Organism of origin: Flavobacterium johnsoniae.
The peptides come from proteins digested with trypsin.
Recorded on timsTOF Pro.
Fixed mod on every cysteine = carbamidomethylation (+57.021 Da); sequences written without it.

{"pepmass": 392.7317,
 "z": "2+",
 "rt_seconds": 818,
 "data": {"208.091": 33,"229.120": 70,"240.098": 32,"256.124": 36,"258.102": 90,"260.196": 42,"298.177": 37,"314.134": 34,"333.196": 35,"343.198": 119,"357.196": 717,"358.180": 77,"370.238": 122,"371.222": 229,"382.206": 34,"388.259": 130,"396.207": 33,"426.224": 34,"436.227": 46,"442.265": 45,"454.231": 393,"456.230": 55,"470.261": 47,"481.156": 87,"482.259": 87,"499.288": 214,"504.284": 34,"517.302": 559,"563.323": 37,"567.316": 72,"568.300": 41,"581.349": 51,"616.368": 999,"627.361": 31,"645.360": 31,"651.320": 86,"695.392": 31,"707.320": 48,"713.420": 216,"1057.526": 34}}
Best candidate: APVEQIK [0.99]
PTMs: none
Explained intensity: 58%
Bond coverage: 5 of 6
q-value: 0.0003
From protein: Nucleoside-diphosphate-sugar epimerase (SAMN05444388_101748, A0A1M5H8S7)
Protein positions: 229-235
Species: Flavobacterium johnsoniae
Order taken from the database: I6-K7
Fragment assignments: y5 (616.368); y4 (517.302); int(PVEQ) (454.231); y3-NH3 (371.222); y6 (713.420); y4-H2O (499.288); y3 (388.259); int(PVEQI) (567.316); int(VE) (229.120); int(VEQI) (470.261); y2 (260.196)